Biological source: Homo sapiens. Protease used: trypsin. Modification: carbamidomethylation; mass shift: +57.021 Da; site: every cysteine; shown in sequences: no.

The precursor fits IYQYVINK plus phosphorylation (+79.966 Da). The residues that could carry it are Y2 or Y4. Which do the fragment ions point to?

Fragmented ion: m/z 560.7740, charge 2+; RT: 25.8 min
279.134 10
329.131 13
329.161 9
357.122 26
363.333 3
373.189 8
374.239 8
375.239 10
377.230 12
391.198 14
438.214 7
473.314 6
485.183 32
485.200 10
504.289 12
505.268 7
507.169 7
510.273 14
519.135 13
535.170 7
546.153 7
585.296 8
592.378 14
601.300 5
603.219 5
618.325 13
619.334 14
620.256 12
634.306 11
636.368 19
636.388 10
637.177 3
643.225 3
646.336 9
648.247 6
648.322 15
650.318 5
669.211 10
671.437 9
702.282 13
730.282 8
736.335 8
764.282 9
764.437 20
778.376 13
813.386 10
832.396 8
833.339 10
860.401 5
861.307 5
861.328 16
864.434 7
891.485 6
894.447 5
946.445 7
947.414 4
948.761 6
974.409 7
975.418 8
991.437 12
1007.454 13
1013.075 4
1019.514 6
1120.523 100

site: Y2 | peptide: IY(+79.97)QYVINK. Looking at b(2) at 357.122, b(3) at 485.183 and y(6) at 764.437, the match is with Y2, not with Y4.

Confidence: 0.99
Marked peaks:
mz,ion
485.18,b(3)
357.12,b(2)
764.44,y(6)
636.37,y(5)
391.20,int(QYV)
619.33,y(5)-NH3
1007.45,y(7)
329.13,a(2)
620.26,a(4)
374.24,y(3)
730.28,b(5)-NH3
648.25,b(4)
473.31,y(4)
860.40,b(6)